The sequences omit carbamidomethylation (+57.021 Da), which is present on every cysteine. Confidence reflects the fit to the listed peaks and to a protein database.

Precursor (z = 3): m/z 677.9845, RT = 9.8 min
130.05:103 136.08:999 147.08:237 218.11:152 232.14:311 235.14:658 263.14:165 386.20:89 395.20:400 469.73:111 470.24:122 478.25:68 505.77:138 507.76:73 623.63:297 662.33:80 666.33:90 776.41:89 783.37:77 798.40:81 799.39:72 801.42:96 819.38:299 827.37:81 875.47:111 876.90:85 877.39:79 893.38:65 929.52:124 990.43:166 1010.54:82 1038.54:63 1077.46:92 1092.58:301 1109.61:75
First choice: VYRENHRSPGYYDGRY (90%)
Molecular formula: C90H126N28O27
Calculated monoisotopic mass: 2030.9347 Da
Error: -1.5 ppm
Matched intensity: 54%
Cleavages seen: 6 of 15
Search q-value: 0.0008
Precursor neutral mass: 2030.932 Da
Order not fixed by the main ion series: V1-Y2, R3-N5, H6-R7, G10-D13, G14-Y16
Peak identities:
395.20 y3
893.38 y7
990.43 y8
1077.46 y9
263.14 b2
662.33 b5
478.25 b7++
819.38 b13++
876.90 y14-NH3++
469.73 b7-NH3++
235.14 a2
136.08 Imm-Y
470.24 b7-NH3++ isotope

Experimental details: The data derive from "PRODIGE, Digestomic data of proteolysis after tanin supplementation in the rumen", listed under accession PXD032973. Organism: Medicago x varia. Keep in mind that nobody digested this sample with a protease before measuring it.